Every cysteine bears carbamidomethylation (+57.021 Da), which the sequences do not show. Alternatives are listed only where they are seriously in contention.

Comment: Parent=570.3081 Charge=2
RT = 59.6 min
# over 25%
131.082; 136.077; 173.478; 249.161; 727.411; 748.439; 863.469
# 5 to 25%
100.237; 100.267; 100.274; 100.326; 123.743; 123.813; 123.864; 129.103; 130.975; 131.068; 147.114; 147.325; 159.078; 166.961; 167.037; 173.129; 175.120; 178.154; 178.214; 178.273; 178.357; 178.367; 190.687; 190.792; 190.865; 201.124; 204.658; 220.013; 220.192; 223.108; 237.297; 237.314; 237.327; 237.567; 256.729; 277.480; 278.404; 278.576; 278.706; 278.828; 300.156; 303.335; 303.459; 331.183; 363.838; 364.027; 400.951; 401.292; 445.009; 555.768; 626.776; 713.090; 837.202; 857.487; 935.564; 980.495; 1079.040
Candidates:
#1 YIDPSYIIR (highly likely)
Modifications: none; Molecular formula: C54H82N12O15; Monoisotopic mass: 1138.6023 Da; Mass error: -0.5 ppm; Backbone bonds with an ion: 4 of 8; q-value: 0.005; From protein: ATP-dependent 6-phosphofructokinase (pfkA, Q72AD6); Location: 354-362; Observed mass: 1138.602 Da
Assignments:
| m/z | ion |
|---|---|
| 175.120 | y1 |
| 401.292 | y3 |
| 748.439 | y6 |
| 863.469 | y7 |
| 249.161 | a2 |
| 136.077 | imm Y |

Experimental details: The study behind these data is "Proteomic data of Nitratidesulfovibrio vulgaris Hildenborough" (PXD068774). Source organism: Nitratidesulfovibrio vulgaris str. Hildenborough. Recorded for this sample: strain: Hildenborough DSM 644; material: whole cell pellet; treatment: no sulfamethoxazole; dose: 0 µM; medium: hydrogen, acetate, sulfate; time: day 31, late stationary phase; extract: tryptic digest of crude extract. Peptides were produced with trypsin as the protease. Instrument = Orbitrap Fusion; fragmentation = HCD.